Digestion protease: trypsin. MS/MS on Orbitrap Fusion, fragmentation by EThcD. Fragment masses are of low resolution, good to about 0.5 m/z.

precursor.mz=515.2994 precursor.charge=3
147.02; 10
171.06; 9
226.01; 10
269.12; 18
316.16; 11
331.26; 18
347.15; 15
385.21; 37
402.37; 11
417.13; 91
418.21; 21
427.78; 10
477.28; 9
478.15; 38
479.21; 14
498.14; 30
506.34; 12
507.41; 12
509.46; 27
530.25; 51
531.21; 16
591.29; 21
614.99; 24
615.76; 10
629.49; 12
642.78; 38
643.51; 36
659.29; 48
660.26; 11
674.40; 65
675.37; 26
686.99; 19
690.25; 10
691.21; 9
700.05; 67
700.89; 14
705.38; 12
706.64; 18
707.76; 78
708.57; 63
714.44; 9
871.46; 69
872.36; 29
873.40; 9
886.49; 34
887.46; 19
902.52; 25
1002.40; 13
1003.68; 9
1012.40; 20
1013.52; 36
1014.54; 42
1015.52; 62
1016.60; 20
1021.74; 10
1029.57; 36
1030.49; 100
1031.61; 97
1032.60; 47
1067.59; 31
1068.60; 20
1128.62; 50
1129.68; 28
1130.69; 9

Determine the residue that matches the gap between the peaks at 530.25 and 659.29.
With a residue mass of 129.04, glutamate (E) matches the gap of 129.04.

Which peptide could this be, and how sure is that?
ENRLEIVVPFVTK (near certain, 99%)

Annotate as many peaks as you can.
147.02 is c1+ or y1+; 226.01 is b2-H2O+; 331.26 is z3+; 347.15 is y3+; 417.13 is c3+; 427.78 is b7++; 477.28 is b8++ or y4-NH3+; 478.15 is z4+; 509.46 is prec-H2O+++; 530.25 is c4+; 591.29 is y5+; 642.78 is z11++; 659.29 is c5+; 674.40 is z6+; 700.05 is z12++; 707.76 is c12++ or y12++; 871.46 is c7+; 886.49 is z8+; 902.52 is y8+; 1015.52 is z9+; 1067.59 is c9+; 1128.62 is z10+

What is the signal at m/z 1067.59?
m/z 1067.59 is due to c9+, that is, the first 9 residues (ENRLEIVVP), charge 1+.